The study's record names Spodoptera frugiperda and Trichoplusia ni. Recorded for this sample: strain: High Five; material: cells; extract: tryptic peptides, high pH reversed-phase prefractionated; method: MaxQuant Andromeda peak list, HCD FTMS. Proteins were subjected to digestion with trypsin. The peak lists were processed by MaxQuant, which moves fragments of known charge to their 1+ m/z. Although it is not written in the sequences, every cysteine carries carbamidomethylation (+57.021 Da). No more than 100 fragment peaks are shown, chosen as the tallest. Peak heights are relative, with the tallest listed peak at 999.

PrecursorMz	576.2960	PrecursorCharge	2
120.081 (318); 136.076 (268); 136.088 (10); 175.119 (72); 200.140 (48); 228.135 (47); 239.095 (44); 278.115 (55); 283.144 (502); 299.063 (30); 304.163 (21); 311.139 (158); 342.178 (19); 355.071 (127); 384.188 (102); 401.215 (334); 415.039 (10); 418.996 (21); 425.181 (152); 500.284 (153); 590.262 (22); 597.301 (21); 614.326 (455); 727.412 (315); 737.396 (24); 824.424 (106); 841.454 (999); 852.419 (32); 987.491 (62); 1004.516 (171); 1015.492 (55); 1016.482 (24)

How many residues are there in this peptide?
A total of 9 residues.

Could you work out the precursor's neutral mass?
The value is 1150.577 Da, the product of (m/z − 1.00728) and 2.

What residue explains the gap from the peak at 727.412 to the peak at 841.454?
They sit 114.042 apart, and that matches asparagine (N) (residue mass 114.043).

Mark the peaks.
imm(F) = 120.081, imm(Y) = 136.076, y1 = 175.119, int(NL-28) = 200.140, int(NL) = 228.135, int(YN) = 278.115, a2 = 283.144, y2 = 304.163, b2 = 311.139, int(NLN) = 342.178, y3-17 = 384.188, y3 = 401.215, b3 = 425.181, y4 = 500.284, y5-17 = 597.301, y5 = 614.326, y6 = 727.412, y7-17 = 824.424, y7 = 841.454, y8-17 = 987.491, y8 = 1004.516

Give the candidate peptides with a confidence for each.
FYNLNVPER
ID confidence: near certain, 99%

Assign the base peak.
The identity of the m/z 841.454 peak is y7: the last 7 residues (NLNVPER), charge 1+.

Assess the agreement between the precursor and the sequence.
The error is +0.3 ppm relative to the theoretical m/z of 576.2958.